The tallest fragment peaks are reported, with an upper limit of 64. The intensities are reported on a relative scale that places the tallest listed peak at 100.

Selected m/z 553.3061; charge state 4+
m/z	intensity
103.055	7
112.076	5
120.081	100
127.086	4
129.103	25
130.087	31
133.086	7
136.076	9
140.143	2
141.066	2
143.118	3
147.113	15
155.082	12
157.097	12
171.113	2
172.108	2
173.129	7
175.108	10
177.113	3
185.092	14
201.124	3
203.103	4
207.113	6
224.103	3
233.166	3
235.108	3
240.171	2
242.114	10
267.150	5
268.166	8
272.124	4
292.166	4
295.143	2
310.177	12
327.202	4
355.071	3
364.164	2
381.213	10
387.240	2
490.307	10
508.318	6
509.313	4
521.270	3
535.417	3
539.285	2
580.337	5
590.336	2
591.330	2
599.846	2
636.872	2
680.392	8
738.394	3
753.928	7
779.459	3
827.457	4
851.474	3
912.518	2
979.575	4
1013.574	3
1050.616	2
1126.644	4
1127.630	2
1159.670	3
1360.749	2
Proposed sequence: TTSPGLFFSLFSRFIKAYK, probability 99%
Modifications: none
Precursor mass error: +0.8 ppm
Explained intensity: 75%
Neutral mass: 2209.195 Da
Peak annotations: {"120.081": "Imm-F", "127.086": "internal PG-28", "129.103": "y1-18", "130.087": "y1-17", "136.076": "Imm-Y", "143.118": "internal GL-28", "147.113": "y1", "155.082": "internal PG", "171.113": "internal GL", "173.129": "internal SL-28", "175.108": "a2", "185.092": "b2-18", "201.124": "internal SL", "203.103": "b2", "207.113": "internal FS-28", "224.103": "internal SPG-18", "235.108": "internal FS", "242.114": "internal SPG", "267.150": "internal FF-28", "268.166": "internal PGL", "272.124": "b3-18", "292.166": "y2-18", "295.143": "internal FF", "310.177": "y2", "381.213": "y3", "509.313": "y4", "539.285": "b6-18", "580.337": "y9^2", "636.872": "y10^2", "680.392": "y11^2", "753.928": "y12^2", "827.457": "y13^2", "912.518": "y15^2", "1159.670": "y9"}

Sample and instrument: The sample was taken from Homo sapiens. Sample conditions: material: peripheral blood mononuclear cells; treatment: inflammatory stimulation; extract: cytoplasmic protein fraction; method: Q Exactive, shotgun LC-MS/MS. Protease: trypsin. Fragmentation was done with HCD.